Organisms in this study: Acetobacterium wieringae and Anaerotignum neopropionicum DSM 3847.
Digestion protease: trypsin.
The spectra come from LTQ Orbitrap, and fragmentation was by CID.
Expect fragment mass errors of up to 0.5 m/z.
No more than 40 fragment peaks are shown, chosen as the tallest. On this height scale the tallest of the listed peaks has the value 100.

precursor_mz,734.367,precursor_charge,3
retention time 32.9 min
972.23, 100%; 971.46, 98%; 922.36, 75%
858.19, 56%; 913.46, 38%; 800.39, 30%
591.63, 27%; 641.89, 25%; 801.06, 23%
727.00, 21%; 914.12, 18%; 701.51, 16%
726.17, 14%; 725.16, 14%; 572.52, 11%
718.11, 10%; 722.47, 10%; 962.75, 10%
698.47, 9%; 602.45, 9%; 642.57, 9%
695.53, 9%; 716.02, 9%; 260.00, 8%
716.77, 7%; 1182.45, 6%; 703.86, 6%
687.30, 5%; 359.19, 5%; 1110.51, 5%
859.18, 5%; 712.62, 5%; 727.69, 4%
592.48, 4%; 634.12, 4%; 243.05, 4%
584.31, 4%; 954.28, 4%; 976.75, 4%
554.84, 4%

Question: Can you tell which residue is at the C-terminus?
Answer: It is arginine (R).

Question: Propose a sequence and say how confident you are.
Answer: {"VC[+57.0215]VQDFGLTGQTHADGLAVGR": "secure, 99%"}

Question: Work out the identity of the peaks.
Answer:
b2	260.00
b3	359.19
y6	572.52
b5-H2O	584.31
y12²⁺	591.63
b5	602.45
y13²⁺	641.89
y14²⁺	698.47
y20³⁺	701.51
y15-H2O²⁺	718.11
b13²⁺	722.47
y15²⁺	727.00
y16²⁺	800.39
y17²⁺	858.19
y18²⁺	922.36
y19-H2O²⁺	962.75
y19²⁺	971.46
b19-H2O²⁺	976.75